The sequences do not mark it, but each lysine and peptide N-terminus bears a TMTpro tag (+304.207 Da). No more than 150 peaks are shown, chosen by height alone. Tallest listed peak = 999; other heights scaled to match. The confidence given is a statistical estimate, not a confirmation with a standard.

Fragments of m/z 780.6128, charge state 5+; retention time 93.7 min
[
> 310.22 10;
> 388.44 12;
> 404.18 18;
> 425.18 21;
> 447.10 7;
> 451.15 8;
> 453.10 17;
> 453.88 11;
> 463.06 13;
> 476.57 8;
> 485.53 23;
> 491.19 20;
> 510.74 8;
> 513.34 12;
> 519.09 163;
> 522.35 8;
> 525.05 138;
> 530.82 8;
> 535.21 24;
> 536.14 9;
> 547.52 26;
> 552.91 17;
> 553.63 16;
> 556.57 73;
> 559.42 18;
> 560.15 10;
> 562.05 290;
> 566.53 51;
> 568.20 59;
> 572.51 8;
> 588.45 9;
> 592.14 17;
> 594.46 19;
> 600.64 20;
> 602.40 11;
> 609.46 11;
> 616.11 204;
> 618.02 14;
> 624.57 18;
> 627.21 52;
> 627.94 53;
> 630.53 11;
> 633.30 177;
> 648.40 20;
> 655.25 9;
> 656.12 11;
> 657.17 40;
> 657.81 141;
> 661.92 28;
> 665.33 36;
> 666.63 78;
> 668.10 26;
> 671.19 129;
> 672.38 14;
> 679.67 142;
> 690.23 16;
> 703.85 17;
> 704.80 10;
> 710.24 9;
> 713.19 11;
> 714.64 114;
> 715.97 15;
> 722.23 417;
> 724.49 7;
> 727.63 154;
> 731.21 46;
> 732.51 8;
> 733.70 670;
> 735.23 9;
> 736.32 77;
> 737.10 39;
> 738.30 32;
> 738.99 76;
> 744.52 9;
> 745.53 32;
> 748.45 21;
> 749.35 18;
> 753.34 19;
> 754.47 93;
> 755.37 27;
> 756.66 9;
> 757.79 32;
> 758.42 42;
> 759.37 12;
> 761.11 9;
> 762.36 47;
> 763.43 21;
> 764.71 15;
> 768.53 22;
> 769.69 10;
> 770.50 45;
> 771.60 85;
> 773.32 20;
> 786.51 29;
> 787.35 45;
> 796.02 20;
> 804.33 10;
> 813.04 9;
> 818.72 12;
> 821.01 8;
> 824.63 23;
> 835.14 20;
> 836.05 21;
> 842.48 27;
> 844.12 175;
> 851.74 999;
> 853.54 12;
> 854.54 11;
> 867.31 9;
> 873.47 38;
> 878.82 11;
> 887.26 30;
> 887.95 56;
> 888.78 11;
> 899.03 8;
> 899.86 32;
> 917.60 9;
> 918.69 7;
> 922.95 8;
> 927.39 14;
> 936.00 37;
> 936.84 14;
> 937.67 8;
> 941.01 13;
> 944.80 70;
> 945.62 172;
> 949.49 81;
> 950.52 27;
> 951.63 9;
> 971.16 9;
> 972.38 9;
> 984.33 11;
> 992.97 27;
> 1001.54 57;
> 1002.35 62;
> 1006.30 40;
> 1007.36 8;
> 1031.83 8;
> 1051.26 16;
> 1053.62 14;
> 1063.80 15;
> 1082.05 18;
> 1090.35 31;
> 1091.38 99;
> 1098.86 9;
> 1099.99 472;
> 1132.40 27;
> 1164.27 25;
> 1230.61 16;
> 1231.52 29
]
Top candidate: TELNYKNTEPVLDSDGSYFM[Oxidation]YSKLR 99%
Mods: oxidation on M20 | Chemical formula: C156[13C]21H275N35[15N]6O54S | Share of listed intensity explained: 41% | Stretches of unproven order: T1-E2, Y5-K6, N7-T8, P10-V11, D13-S14, D15-S17, F19-R25
Assigned peaks: 535.21 (b2), 536.14 (b2 isotope), 633.30 (y7 2+), 648.40 (b3), 679.67 (b6 2+), 714.64 (y8 2+), 727.63 (y16-H2O 3+ or b7-H2O 2+), 733.70 (y16 3+), 762.36 (b4), 763.43 (b4 isotope), 844.12 (y11 2+), 851.74 (b9 2+), 949.49 (b11 2+), 1001.54 (y14 2+), 1006.30 (b12 2+), 1099.99 (y16 2+), 1164.27 (y17 2+)

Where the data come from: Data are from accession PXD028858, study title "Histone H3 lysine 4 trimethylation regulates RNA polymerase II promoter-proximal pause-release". Biological source: Mus musculus. Sample details: strain: E14 embryonic stem cells, DPY30-mAID; material: cells; extract: immunoprecipitate; mixed conditions: vehicle (DMSO) 0 h and auxin 8 h; anti-RNA polymerase II and IgG control pull-downs. The digest was prepared with trypsin. Data were collected with CID fragmentation on Orbitrap Fusion Lumos. Expect fragment mass errors of up to 0.5 m/z.